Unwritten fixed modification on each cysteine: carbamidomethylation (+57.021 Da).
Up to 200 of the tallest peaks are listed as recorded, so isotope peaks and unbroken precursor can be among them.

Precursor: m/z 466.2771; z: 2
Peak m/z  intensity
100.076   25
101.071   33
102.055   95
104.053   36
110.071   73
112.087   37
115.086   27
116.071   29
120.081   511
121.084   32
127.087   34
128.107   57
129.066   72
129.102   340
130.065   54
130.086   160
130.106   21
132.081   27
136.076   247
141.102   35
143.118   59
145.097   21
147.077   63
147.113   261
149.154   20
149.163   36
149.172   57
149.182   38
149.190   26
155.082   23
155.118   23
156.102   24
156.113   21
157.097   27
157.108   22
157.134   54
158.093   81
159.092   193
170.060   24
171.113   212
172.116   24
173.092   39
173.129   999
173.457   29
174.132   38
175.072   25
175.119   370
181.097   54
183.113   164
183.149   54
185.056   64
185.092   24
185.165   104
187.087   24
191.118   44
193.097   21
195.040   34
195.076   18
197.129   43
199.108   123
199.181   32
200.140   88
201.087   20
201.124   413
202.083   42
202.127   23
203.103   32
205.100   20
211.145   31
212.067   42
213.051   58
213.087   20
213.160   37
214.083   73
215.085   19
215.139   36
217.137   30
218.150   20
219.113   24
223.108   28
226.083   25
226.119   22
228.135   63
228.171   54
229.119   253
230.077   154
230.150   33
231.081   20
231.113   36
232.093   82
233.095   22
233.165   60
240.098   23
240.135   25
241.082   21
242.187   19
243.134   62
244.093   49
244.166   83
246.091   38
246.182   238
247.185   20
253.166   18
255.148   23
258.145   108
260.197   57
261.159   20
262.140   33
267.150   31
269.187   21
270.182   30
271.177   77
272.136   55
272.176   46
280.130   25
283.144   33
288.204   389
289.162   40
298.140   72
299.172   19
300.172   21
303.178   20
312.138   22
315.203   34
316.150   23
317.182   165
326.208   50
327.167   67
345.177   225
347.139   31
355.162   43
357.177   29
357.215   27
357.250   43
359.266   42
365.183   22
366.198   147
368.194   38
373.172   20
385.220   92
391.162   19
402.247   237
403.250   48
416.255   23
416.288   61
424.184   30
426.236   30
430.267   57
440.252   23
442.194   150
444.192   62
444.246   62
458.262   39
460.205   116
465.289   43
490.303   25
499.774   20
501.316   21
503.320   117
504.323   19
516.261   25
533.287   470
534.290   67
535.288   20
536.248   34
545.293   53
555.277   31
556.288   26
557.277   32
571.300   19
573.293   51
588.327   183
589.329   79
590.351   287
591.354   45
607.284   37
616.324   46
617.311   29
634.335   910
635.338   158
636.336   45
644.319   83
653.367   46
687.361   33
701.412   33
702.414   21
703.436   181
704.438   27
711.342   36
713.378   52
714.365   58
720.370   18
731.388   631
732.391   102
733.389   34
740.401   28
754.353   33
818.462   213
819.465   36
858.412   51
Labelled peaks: 147.113 [y1 +K], 246.182 [y2 +V], 359.266 [y3 +I], 416.288 [y4 +G], 503.320 [y5 +S], 590.351 [y6 +S], 703.436 [y7 +I], 818.462 [y8 +D], 229.119 [b2 +ID], 573.293 [b6], 129.102 [y1-H2O], 130.086 [y1-NH3], 228.171 [y2-H2O], 555.277 [b6-H2O], 201.124 [a2], 545.293 [a6], 130.106 [y1-H2O+i], 202.127 [a2+i], 247.185 [y2+i], 504.323 [y5+i], 591.354 [y6+i], 704.438 [y7+i], 819.465 [y8+i]
Peptide call: IDISSGIVK
Chance of being right: 0.99
Lower-ranked matches: nothing close
PTMs: none
Molecular formula: C41H74N10O14
Monoisotopic mass: 930.5386 Da
Precursor mass error: +1.1 ppm
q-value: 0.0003
Precursor neutral mass: 930.540 Da
Probably co-isolated: SIPTMNLR [z=2] - 175.119 [y1], 288.204 [y2], 402.247 [y3], 533.287 [y4], 634.335 [y5], 731.388 [y6]

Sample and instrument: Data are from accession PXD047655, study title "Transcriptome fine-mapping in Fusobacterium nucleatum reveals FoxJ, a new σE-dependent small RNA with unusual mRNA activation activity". This one is from Fusobacterium nucleatum subsp. nucleatum ATCC 23726. Recorded for this sample: strain: ATCC 23726; material: cells; genome: NZ_CP028109.1. The proteins were cleaved with trypsin. Measured on Orbitrap Fusion (HCD).